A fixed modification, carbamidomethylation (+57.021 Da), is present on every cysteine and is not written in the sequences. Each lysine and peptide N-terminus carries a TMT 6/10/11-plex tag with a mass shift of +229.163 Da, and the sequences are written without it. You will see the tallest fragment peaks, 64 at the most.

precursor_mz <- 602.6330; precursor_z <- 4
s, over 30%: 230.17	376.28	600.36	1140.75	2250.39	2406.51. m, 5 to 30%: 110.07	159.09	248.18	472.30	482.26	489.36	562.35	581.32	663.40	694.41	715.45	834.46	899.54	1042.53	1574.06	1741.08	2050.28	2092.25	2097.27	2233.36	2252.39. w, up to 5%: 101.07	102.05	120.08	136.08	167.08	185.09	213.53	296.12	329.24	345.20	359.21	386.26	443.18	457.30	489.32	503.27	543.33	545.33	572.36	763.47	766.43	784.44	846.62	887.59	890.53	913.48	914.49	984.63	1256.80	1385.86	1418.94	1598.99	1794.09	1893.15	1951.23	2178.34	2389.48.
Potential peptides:
#1 QVYVDKLQELKK | 0.90
Molecular formula: C100[13C]16H195N21[15N]4O28
Precursor mass error: +0.3 ppm
Order not fixed by the main ion series: Y3-D5, K6-E9, L10-K11
Peak labels: 376.28 is y1, 846.62 is y3, 1574.06 is y7, 1951.23 is y10, 2050.28 is y11, 457.30 is b2, 834.46 is b5, 101.07 is imm(Q), 102.05 is imm(E), 136.08 is imm(Y), 230.17 is whole tag

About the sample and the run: The sample was obtained from Homo sapiens. Sample details: material: esophageal biopsy; multiplexed: Barrett's esophagus, paired adjacent normal and non-Barrett's control biopsies. The digest was prepared with trypsin. Acquisition was done on Q Exactive HF-X. Multiply charged fragments may be listed at their singly charged m/z, since the data were charge-deconvoluted.